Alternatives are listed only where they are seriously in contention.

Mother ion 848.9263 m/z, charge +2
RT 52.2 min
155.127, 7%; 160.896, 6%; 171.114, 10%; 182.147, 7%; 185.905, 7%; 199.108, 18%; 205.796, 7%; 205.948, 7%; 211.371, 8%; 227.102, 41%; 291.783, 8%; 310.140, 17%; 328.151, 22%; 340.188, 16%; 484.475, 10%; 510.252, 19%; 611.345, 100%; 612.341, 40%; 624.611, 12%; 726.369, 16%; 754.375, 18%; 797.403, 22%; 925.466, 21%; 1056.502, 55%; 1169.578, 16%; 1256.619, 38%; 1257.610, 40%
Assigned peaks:
611.345: y4
726.369: y5
797.403: y6
925.466: y7
1056.502: y8
1169.578: y9
1256.619: y10
199.108: b2
328.151: b3
310.140: b3-H2O
510.252: b5-H2O
754.375: b7-H2O
171.114: a2
227.102: internal-PE
340.188: internal-PEL
Best candidate: TPELSLMQADHWLR, probability 99%
Molecular formula: C75H117N21O22S; Mass error: -1.3 ppm; Backbone bonds with an ion: 9 of 13; Protein's organism: Homo sapiens; Residues the ladder does not order: T1-P2, H11-R14

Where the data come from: Species: Homo sapiens. MS/MS fragmentation: HCD.